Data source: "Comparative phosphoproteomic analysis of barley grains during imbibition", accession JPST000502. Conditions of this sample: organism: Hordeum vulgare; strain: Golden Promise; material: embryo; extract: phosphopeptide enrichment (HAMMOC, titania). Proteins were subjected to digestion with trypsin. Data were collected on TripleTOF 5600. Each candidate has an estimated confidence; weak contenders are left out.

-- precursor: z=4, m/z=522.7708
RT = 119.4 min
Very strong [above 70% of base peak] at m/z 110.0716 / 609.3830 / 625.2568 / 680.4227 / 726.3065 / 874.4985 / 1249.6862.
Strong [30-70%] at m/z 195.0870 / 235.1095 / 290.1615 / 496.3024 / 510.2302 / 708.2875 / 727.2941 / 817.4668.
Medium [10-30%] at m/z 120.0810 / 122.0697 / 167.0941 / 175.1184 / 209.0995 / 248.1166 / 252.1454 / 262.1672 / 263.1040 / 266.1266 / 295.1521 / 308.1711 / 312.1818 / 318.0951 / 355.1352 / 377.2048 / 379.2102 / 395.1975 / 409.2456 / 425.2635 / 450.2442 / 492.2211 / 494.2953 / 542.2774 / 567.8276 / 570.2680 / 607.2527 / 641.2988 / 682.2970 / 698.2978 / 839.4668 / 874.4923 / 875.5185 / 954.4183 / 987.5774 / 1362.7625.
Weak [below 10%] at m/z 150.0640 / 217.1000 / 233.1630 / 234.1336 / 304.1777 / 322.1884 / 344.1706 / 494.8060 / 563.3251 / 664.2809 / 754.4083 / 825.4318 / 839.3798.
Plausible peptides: {"HGLSDDTIDFIGHALALHR": "firm, 99%"}
Modifications: none
Monoisotopic mass: 2087.0548 Da
Error: -0.4 ppm
Explained intensity: 78%
Bonds covered: 17 of 18
Observed mass: 2087.054 Da
Stretches of unproven order: H1-G2
Fragment matches:
| m/z | ion |
|---|---|
| 175.1184 | y1 +R |
| 312.1818 | y2 +H |
| 425.2635 | y3 +L |
| 496.3024 | y4 +A |
| 609.3830 | y5 +L |
| 680.4227 | y6 +A |
| 817.4668 | y7 +H |
| 409.2456 | y7²⁺ |
| 874.4985 | y8 +G |
| 987.5774 | y9 +I |
| 494.2953 | y9²⁺ |
| 567.8276 | y10²⁺ +F |
| 1249.6862 | y11 +D |
| 1362.7625 | y12 +I |
| 195.0870 | b2 +HG |
| 308.1711 | b3 +L |
| 395.1975 | b4 +S |
| 510.2302 | b5 +D |
| 625.2568 | b6 +D |
| 726.3065 | b7 +T |
| 839.3798 | b8 +I |
| 954.4183 | b9 +D |
| 295.1521 | y2-NH3 |
| 290.1615 | b3-H2O |
| 492.2211 | b5-H2O |
| 607.2527 | b6-H2O |
| 708.2875 | b7-H2O |
| 167.0941 | a2 |
| 235.1095 | internal DF-CO |
| 263.1040 | internal DF |
| 266.1266 | internal GHA |
| 318.0951 | internal SDD |
| 322.1884 | internal HAL |
| 379.2102 | internal IGHA |
| 110.0716 | immonium H |
| 120.0810 | immonium F |